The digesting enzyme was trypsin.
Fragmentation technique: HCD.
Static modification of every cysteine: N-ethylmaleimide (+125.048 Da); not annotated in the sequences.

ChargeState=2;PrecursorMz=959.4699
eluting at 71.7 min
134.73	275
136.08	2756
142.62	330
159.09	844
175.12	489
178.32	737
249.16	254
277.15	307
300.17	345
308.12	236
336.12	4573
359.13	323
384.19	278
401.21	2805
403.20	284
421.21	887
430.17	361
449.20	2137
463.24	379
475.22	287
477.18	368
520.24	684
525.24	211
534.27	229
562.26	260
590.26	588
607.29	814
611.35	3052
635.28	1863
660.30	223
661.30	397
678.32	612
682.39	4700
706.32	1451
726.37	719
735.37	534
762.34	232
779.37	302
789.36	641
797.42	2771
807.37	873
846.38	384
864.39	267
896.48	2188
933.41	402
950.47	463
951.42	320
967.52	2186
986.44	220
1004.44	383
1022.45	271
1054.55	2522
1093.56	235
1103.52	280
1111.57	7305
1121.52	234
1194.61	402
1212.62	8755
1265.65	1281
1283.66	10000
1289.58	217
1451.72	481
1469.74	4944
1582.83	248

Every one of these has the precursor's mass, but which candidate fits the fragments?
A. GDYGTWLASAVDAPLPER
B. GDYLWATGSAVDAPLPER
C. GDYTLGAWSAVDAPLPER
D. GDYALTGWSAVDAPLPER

B, sequence GDYLWATGSAVDAPLPER.

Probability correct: 0.99
Assigned peaks: 136.08 = imm(Y), 159.09 = imm(W), 175.12 = y(1), 249.16 = internal YL-CO, 277.15 = internal YL, 300.17 = internal LW, 308.12 = a(3), 336.12 = b(3), 384.19 = y(3)-NH3, 401.21 = y(3), 421.21 = a(4), 449.20 = b(4), 463.24 = internal YLW, 534.27 = internal YLWA, 607.29 = a(5), 611.35 = y(5), 635.28 = b(5), 678.32 = a(6), 682.39 = y(6), 706.32 = b(6), 726.37 = y(14)-H2O++, 735.37 = y(14)++, 779.37 = a(7), 789.36 = b(7)-H2O, 797.42 = y(7), 807.37 = b(7), 846.38 = b(8)-H2O, 864.39 = b(8), 896.48 = y(8), 933.41 = b(9)-H2O, 950.47 = p-H2O++, 951.42 = b(9), 967.52 = y(9), 1004.44 = b(10)-H2O, 1022.45 = b(10), 1054.55 = y(10), 1093.56 = y(11)-H2O, 1103.52 = b(11)-H2O, 1111.57 = y(11), 1121.52 = b(11), 1194.61 = y(12)-H2O, 1212.62 = y(12), 1265.65 = y(13)-H2O, 1283.66 = y(13), 1289.58 = b(13)-H2O, 1451.72 = y(14)-H2O, 1469.74 = y(14), 1582.83 = y(15)